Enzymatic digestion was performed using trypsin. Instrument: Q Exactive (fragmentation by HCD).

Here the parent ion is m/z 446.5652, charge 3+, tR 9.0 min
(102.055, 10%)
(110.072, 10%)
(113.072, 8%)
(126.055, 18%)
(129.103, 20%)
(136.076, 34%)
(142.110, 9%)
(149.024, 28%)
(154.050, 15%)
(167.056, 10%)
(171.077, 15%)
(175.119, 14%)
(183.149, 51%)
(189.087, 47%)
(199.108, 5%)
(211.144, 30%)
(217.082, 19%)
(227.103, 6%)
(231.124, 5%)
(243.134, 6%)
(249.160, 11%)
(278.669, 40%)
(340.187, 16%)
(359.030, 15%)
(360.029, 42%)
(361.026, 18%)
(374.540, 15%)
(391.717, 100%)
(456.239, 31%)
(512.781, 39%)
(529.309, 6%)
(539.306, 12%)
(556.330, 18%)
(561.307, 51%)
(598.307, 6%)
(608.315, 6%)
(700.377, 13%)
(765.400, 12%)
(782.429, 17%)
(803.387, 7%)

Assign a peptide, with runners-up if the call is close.
SEPLEPEPGRAR
Confidence in the match: near certain

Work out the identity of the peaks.
102.055 immonium E, 175.119 y1, 183.149 internal PL-CO, 189.087 a2, 199.108 internal EP-CO, 211.144 internal PL, 217.082 b2, 227.103 internal EP, 243.134 internal LE, 278.669 y5++, 340.187 internal EPL, 374.540 y10+++, 391.717 y7++, 456.239 y8++, 512.781 y9++, 539.306 y5-NH3, 556.330 y5, 561.307 y10++, 608.315 internal PEPGRA, 765.400 y7-NH3, 782.429 y7